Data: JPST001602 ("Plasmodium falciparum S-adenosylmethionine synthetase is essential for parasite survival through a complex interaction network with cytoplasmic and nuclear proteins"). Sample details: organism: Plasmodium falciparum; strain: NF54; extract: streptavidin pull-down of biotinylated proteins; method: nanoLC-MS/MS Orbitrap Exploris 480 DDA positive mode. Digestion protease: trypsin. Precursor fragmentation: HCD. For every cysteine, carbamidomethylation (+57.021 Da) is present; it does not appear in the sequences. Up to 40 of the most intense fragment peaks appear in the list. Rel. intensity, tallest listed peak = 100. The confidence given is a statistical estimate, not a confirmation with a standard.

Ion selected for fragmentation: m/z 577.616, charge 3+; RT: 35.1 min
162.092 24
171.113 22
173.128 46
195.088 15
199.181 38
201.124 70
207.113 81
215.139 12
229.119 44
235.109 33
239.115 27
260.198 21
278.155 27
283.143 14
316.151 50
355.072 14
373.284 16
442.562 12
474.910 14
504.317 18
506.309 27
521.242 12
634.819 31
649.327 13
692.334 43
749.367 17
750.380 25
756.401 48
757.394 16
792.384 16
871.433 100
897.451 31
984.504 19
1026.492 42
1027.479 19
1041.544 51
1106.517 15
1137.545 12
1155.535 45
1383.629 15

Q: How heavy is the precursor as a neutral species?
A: Applying (m/z − 1.00728) × 3 yields 1729.826 Da.

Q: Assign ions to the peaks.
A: 278.155 = y2 +MK, 521.242 = y4 +NE, 649.327 = y5 +K, 750.380 = y6 +T, 897.451 = y7 +F, 1026.492 = y8 +E, 1155.535 = y9 +E, 634.819 = y10 2+ +I, 1383.629 = y11 +D, 692.334 = y11 2+, 792.384 = y13 2+ +SI, 235.109 = b2 +FS, 1137.545 = y9-H2O, 207.113 = a2, 316.151 = int(SID)

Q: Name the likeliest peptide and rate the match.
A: FSIDIEEFTKNEMK (very high, 99%)
Further peaks fit a co-eluting peptide: LGIDSYIFAR, 2+, precursor 577.81. Ions: 171.113 = b2, 506.309 = y4, 756.401 = y6, 871.433 = y7, 1041.544 = y9